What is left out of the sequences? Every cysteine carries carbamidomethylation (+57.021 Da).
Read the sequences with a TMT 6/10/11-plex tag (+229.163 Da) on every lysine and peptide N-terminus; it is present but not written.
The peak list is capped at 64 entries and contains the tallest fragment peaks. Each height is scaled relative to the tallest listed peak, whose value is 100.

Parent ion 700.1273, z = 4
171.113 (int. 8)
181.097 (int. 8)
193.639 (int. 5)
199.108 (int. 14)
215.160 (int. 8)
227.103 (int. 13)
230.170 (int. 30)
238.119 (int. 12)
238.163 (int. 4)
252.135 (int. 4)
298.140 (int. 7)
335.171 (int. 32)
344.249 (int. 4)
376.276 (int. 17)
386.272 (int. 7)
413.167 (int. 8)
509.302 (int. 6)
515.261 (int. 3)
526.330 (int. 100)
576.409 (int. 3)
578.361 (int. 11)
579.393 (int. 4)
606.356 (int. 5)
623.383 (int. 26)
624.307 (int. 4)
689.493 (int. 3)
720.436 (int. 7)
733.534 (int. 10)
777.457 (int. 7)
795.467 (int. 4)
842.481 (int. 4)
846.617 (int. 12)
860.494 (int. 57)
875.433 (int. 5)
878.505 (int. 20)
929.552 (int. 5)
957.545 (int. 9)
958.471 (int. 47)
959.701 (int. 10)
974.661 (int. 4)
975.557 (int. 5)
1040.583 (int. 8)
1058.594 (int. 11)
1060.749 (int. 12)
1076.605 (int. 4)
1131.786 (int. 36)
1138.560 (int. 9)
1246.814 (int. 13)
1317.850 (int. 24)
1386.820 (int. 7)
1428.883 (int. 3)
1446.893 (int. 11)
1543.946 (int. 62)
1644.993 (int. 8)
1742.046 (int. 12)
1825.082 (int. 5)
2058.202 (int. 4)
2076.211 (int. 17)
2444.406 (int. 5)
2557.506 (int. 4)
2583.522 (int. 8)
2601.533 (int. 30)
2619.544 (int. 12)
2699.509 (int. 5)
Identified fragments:
526.330	b(3)-98
1543.946	y(10)
958.471	b(7)-18
1131.786	y(6)
230.170	tag ion
623.383	b(4)-98
1317.850	y(8)
878.505	b(7)-98
376.276	y(1)
2076.211	y(16)-98
199.108	int TP
227.103	int PE
1246.814	y(7)
1060.749	y(5)
846.617	y(3)
1446.893	y(9)
959.701	y(4)
733.534	y(2)
413.167	int PEAD
171.113	int TP-28
181.097	int TP-18
298.140	int PEA
777.457	b(6)-98
720.436	b(5)-98
386.272	b(1)
193.639	b(1)(2+)
1825.082	y(13)-98
975.557	b(8)-98
875.433	b(6)
624.307	b(3)
252.135	int PPG
1428.883	y(9)-18
Shortlist:
#1 RAS(ph)PPGTPT(ph)PEADATLLKK 75%
#2 RAS(ph)PPGT(ph)PTPEADATLLKK 25%
Localization is not certain.
From protein: GTP-binding protein REM 2 (REM2, Q8IYK8)
Protein positions: 25-43
Protein's organism: Homo sapiens
Precursor neutral mass: 2796.480 Da

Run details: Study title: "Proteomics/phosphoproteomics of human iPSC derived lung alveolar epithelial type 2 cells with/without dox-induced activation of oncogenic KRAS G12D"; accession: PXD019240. Source species: Homo sapiens. Sample details: strain: iPSC line with NKX2-1 GFP and SFTPC tdTomato reporters; material: iPSC-derived alveolar epithelial type 2 cells; genotype: doxycycline-inducible KRAS G12D in AAVS1; extract: phosphopeptide enrichment; tmt mix: doxycycline vs vehicle. The digestion used trypsin. Spectra were acquired on Q Exactive HF-X. Note that fragments of known charge are reported as if singly charged.